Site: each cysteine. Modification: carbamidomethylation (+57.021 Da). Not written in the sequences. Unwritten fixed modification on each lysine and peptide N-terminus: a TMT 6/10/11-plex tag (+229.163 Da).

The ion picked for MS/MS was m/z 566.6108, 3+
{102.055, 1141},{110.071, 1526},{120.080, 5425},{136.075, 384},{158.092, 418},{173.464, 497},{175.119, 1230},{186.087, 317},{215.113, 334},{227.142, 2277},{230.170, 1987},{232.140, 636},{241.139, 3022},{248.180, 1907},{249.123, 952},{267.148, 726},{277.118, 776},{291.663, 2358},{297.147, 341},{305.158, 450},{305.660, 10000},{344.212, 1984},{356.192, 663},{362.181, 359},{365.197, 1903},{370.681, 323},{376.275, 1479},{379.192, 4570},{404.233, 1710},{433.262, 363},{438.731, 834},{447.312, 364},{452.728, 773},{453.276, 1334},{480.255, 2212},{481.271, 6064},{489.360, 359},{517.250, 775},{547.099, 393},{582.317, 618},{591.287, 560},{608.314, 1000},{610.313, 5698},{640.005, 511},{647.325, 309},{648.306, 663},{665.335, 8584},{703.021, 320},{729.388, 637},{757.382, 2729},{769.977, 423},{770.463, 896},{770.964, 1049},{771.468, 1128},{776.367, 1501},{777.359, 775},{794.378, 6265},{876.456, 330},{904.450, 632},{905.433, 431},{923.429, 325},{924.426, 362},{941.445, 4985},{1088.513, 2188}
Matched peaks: y1 (175.119), y2 (232.140), y4 (480.255), y5 (608.314), y6 (665.335), y7 (794.378), y8 (941.445), y9 (1088.513), b1 (344.212), b2 (481.271), b2++ (241.139), b3 (610.313), b3++ (305.660), b4 (757.382), b4++ (379.192), b5 (904.450), b5++ (452.728), b6++ (517.250), y1-NH3 (158.092), y2-NH3 (215.113), y3-NH3 (362.181), y5-NH3 (591.287), y6-H2O (647.325), y6-NH3 (648.306), y7-H2O (776.367), y8-H2O (923.429), y8-NH3 (924.426), b3-NH3++ (297.147), b4-NH3++ (370.681), a2 (453.276), a3 (582.317), a4 (729.388), a5 (876.456), internal-GQ (186.087), internal-TF (249.123), internal-EF (277.118), imm E (102.055), imm H (110.071), imm F (120.080), intact tag (230.170)
Best match: NHEFFEGQTFGR
Probability: 0.99
Elemental formula: C74[13C]4H109N20[15N]O22
Calculated monoisotopic mass: 1696.8161 Da
Share of listed intensity explained: 79%
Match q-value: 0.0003
Protein match: non-specific serine/threonine protein kinase (CTHT_0007310, G0RYN4)
Precursor neutral mass: 1696.811 Da

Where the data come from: Organism of origin: Thermochaetoides thermophila. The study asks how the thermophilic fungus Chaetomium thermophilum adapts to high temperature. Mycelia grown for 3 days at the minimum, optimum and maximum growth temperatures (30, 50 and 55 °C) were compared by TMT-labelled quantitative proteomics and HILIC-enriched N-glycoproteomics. Recorded for this sample: strain: CGMCC 3.17990; material: mycelium; medium: CCM medium; time: 3 days growth; temperature: 30, 50 and 55 °C mixed in one TMT set; fraction: 17. Cleaved with trypsin. Acquisition details: instrument Q Exactive Plus, fragmentation HCD.